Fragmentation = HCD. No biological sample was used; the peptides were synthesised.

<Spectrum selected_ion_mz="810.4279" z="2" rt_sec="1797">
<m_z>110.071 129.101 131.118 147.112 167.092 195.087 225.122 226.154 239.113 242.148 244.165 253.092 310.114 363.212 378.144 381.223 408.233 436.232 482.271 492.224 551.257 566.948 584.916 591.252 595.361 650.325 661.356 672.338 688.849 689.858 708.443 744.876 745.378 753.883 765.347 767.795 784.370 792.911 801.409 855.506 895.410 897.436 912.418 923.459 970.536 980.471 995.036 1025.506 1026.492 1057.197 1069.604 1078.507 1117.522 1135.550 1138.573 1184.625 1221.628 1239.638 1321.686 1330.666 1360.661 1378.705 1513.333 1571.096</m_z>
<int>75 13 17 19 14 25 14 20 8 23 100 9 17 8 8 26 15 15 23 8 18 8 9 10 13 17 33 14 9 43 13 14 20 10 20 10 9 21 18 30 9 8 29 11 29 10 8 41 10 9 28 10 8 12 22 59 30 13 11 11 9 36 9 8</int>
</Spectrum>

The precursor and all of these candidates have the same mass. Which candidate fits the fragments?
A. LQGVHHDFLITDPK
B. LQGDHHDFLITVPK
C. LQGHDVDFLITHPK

C, peptide LQGHDVDFLITHPK.

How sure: almost certain
Fragment annotation:
110.07  immonium H
129.10  y1-H2O
147.11  y1
167.09  GH-CO internal
195.09  GH internal
225.12  b2-NH3
226.15  y2-H2O
239.11  TH internal
242.15  b2
244.17  y2
253.09  HD internal
310.11  GHD internal
363.21  y3-H2O
381.22  y3
408.23  a4
436.23  b4
482.27  y4
551.26  b5
595.36  y5
650.33  b6
661.36  y11^2
688.85  b12^2
689.86  y12^2
708.44  y6
744.88  y13-H2O^2
745.38  y13-NH3^2
753.88  y13^2
765.35  b7
855.51  y7
895.41  b8-NH3
912.42  b8
970.54  y8
1025.51  b9
1069.60  y9
1138.57  b10
1184.63  y10
1221.63  b11-H2O
1239.64  b11
1321.69  y11
1378.71  y12